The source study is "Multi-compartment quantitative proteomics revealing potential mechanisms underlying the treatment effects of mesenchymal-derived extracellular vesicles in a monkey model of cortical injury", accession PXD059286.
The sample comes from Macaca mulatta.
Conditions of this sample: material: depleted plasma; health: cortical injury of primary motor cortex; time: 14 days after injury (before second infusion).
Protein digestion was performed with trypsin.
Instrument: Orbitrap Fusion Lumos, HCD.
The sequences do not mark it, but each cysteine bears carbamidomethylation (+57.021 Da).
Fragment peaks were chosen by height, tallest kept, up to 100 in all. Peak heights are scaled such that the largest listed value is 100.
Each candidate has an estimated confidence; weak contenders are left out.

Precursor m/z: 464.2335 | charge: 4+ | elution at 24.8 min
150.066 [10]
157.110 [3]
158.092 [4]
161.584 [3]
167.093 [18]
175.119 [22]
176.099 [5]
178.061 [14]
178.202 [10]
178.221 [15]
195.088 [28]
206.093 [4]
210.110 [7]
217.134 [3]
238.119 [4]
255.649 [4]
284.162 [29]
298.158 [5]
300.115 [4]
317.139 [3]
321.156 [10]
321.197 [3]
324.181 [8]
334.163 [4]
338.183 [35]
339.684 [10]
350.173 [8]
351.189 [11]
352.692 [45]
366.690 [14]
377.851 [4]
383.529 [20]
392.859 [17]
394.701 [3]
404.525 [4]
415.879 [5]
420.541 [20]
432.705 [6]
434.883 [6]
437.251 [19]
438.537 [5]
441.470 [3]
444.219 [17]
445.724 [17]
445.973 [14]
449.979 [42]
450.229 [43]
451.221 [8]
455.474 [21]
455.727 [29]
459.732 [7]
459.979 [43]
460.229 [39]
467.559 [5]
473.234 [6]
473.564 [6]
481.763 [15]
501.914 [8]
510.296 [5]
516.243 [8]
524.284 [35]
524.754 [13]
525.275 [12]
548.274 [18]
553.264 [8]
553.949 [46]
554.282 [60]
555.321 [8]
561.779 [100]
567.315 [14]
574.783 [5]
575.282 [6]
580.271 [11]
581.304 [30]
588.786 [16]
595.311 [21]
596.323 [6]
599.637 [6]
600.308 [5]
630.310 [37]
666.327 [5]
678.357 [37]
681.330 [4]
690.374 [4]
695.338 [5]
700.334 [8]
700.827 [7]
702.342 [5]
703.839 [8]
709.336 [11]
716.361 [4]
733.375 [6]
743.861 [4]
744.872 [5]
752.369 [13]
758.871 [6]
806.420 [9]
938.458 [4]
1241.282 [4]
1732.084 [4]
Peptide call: GHRPFHCRQPGSVYR
Estimated probability: 0.99
Close rivals: nothing close
Monoisotopic mass: 1852.9016 Da
Precursor mass error: +1.8 ppm
Matched intensity: 69%
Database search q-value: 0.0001
Precursor neutral mass: 1852.905 Da
Order taken from the database: none
What each peak is: 175.119: y1, 338.183: y2, 437.251: y3, 524.284: y4, 581.304: y5, 678.357: y6, 339.684: y6(2+), 806.420: y7, 481.763: y8(2+), 561.779: y9(2+), 630.310: y10(2+), 420.541: y10(3+), 703.839: y11(2+), 752.369: y12(2+), 501.914: y12(3+), 553.949: y13(3+), 599.637: y14(3+), 449.979: y14(4+), 195.088: b2, 351.189: b3, 176.099: b3(2+), 595.311: b5, 298.158: b5(2+), 366.690: b6(2+), 524.754: b8(2+), 350.173: b8(3+), 588.786: b9(2+), 392.859: b9(3+), 444.219: b11(3+), 709.336: b12(2+), 473.234: b12(3+), 758.871: b13(2+), 157.110: y1-H2O, 158.092: y1-NH3, 321.156: y2-NH3, 553.264: y9-NH3(2+), 743.861: y12-NH3(2+), 334.163: b3-NH3, 516.243: b8-NH3(2+), 580.271: b9-NH3(2+), 700.334: b12-H2O(2+), 700.827: b12-NH3(2+), 167.093: a2, 567.315: a5, 459.732: precursor-H2O(4+), 459.979: precursor-NH3(4+), 317.139: internal-CR, 450.229: y14(4+)+i, 460.229: precursor-NH3(4+)+i, 473.564: b12(3+)+i, 554.282: y13(3+)+i